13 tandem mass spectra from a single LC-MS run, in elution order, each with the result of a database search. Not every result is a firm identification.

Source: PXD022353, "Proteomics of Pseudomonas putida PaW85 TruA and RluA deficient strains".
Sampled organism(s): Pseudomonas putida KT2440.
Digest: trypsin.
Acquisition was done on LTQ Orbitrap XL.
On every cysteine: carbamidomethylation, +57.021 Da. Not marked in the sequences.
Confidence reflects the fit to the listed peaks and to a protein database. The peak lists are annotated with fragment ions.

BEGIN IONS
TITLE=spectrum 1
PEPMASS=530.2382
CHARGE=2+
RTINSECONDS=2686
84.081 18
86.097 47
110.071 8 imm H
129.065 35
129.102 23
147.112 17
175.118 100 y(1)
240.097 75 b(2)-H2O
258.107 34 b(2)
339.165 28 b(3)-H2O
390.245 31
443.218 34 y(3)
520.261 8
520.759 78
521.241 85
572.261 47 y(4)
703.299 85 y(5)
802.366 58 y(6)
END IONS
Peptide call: EQVMEHMR
Conf.: very high

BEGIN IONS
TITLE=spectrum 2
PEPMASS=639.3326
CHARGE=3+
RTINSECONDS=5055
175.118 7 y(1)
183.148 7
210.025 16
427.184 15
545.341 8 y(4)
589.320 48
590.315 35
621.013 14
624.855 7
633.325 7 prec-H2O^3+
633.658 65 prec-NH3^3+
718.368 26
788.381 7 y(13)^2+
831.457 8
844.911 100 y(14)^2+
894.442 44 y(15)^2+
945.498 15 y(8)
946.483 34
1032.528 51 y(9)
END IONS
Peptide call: KVLDQYHSGLDDIKER
Conf.: high

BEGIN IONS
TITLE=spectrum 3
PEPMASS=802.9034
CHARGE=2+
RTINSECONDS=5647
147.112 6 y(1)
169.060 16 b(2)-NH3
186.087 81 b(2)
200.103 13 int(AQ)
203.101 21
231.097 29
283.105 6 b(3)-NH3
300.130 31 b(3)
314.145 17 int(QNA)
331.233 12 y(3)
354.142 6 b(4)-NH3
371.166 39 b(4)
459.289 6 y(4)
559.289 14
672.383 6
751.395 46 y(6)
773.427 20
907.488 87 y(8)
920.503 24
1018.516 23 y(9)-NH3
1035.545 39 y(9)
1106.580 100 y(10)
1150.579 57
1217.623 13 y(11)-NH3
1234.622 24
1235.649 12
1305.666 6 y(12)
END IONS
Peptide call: GQNAQAQGVYEQALK
Conf.: very high

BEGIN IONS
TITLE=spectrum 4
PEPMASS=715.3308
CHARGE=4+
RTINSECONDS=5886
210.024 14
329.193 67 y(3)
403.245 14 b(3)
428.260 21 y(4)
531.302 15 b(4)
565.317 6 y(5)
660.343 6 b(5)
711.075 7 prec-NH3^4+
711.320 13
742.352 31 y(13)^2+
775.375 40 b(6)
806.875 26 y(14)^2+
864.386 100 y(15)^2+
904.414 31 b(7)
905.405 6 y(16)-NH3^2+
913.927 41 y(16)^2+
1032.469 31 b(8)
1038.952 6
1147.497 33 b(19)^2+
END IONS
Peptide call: RFVQEDEQVDEGEQRDDFAHVPGR
Conf.: very high

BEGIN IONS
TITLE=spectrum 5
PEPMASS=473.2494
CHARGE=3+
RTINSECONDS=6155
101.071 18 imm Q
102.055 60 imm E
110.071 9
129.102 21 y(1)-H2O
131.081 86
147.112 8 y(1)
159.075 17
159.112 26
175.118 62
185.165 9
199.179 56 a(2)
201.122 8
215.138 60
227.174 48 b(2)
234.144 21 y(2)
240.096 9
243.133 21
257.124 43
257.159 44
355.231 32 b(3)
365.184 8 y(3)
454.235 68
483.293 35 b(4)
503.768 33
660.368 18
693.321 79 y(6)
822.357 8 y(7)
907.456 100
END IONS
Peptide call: IIQQLEAEQMSK
Conf.: low
Runners-up: IIQQIEAEQMSK, low
These differ only by I and L, which have the same mass.

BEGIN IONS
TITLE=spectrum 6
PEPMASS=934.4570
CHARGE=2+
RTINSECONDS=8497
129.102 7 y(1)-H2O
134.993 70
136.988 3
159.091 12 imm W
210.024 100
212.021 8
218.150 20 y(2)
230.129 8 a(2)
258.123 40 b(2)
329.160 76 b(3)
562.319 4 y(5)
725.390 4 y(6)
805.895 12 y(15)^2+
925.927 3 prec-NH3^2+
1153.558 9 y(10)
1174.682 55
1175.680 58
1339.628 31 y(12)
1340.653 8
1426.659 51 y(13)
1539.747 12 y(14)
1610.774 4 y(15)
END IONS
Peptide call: WAALSGEAEDIYKTDAK
Conf.: very high

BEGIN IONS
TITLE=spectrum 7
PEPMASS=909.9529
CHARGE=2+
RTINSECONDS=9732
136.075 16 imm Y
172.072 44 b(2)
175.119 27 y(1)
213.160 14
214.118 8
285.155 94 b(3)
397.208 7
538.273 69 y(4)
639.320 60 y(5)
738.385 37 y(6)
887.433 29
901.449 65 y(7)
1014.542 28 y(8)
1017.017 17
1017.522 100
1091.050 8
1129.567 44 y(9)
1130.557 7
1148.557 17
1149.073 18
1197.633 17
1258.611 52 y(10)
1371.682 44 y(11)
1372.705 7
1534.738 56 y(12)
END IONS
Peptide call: NGIYLEDLYVTPEHR
Conf.: very high

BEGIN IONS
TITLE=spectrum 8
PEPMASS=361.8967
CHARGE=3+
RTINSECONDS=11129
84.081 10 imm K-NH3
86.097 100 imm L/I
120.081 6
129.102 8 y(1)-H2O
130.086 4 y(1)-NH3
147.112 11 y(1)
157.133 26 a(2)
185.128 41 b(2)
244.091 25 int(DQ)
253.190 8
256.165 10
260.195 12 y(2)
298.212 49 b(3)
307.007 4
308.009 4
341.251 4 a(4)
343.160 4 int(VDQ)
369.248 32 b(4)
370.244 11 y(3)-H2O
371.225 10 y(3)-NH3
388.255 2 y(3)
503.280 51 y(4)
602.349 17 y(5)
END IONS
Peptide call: ALLALVDQLK
Conf.: very high

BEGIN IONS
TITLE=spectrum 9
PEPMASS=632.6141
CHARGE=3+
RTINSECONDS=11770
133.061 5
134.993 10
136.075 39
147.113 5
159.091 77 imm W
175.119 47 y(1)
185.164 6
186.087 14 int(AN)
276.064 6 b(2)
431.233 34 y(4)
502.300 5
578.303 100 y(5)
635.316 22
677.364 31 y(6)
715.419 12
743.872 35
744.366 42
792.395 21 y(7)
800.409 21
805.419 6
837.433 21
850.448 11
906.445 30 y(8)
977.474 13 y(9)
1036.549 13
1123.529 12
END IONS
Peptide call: DCGEASLWANDVFANAR
Conf.: moderate
Runners-up: DCGEASIWANDVFANAR, very low
These differ only by I and L, which have the same mass.

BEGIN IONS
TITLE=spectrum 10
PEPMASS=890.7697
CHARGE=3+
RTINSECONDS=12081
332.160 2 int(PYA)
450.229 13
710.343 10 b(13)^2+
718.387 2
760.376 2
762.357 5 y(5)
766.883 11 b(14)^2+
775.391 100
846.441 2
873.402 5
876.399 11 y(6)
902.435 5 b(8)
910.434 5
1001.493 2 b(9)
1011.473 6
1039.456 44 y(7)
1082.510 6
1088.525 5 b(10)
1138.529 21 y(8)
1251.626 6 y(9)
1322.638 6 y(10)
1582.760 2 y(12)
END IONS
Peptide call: TRKDAQSDVSPYALVYNYYFNR
Conf.: high

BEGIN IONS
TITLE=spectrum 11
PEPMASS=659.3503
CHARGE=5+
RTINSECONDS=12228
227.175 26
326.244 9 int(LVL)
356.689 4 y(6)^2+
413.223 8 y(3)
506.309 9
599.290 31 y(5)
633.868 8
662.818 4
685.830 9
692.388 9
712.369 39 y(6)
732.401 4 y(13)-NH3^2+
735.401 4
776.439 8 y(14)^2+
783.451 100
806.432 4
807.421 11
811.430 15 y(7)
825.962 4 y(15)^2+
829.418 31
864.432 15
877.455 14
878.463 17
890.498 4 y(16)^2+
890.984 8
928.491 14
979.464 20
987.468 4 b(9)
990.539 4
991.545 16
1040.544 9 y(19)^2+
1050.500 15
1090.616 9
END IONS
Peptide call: MAEEGEKLVLLDGQEVALRADTLVIADHTR
Conf.: high
Another precursor seems to contribute: ELRPFEGVADGDWFIAR [z=3] - y(4) 506.309, y(5) 692.388, b(7) 829.418, y(7) 864.432, y(8) 979.464, y(9) 1050.500

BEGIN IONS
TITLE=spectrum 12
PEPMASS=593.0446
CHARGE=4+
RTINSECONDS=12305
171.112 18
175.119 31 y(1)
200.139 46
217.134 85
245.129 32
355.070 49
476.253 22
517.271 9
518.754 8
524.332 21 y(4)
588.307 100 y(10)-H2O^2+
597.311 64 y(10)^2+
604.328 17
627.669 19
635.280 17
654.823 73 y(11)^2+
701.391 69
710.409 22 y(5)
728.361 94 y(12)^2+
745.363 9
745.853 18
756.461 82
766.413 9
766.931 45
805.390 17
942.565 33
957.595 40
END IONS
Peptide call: IADTLDVWFDSGTTHWHVLR
Conf.: high

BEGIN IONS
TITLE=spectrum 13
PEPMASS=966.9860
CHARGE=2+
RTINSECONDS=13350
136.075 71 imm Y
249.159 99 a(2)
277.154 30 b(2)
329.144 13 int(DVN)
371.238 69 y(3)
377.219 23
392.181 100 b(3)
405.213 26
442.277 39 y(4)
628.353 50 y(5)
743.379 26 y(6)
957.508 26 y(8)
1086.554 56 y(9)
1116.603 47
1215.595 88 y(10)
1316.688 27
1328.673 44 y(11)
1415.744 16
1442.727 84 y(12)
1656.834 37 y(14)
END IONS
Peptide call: YIDVNLEETLDWAPVR
Conf.: very high